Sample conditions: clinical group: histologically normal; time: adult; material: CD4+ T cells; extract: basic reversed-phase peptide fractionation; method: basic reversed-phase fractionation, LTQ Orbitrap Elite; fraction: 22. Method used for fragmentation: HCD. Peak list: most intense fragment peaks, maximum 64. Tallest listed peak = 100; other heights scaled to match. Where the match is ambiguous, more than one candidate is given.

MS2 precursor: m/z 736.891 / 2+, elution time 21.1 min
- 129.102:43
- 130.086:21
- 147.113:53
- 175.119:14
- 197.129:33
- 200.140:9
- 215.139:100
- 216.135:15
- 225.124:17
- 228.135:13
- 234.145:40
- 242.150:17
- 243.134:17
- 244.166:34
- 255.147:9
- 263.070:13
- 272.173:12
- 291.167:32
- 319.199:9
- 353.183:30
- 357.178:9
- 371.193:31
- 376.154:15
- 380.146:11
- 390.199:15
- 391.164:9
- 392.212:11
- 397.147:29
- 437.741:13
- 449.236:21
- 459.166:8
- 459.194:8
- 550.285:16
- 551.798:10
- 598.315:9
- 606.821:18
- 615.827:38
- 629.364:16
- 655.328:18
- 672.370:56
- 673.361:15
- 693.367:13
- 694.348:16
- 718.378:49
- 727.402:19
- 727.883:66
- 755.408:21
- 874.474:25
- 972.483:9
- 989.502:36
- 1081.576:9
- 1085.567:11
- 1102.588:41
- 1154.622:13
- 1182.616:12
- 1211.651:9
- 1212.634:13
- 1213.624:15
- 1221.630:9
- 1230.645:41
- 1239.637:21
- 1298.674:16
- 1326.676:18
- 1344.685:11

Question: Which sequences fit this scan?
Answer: EIQIDRPATGTGSK - 0.99

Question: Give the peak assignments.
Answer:
a(2)	215.139
precursor-H2O^2+	727.883
y(13)^2+	672.370
y(1)	147.113
y(8)	718.378
y(1)-H2O	129.102
y(11)	1102.588
y(12)	1230.645
y(2)	234.145
y(12)^2+	615.827
y(10)	989.502
y(3)	291.167
b(3)	371.193
b(3)-H2O	353.183
y(9)	874.474
b(6)	755.408
y(5)	449.236
y(1)-NH3	130.086
b(12)	1239.637
b(13)-NH3^2+	655.328
b(13)	1326.676
y(12)-H2O^2+	606.821
b(2)	243.134
int. IQ	242.150
b(2)-H2O	225.124
y(6)	550.285
a(13)	1298.674
y(2)-H2O	216.135
y(12)-NH3	1213.624
a(11)	1154.622
y(12)-H2O	1212.634
y(9)^2+	437.741
b(11)	1182.616
y(11)-NH3	1085.567
y(4)	392.212
y(11)^2+	551.798
b(12)-H2O	1221.630
y(10)-NH3	972.483
int. QID	357.178
b(10)	1081.576

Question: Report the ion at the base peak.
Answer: m/z 215.139: a(2), the first 2 residues (EI), charge 1+, minus CO.

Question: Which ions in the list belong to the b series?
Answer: b2, b3, b6, b10, b11, b12 and b13.

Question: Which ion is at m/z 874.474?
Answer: m/z 874.474 is y(9): the last 9 residues (RPATGTGSK), charge 1+.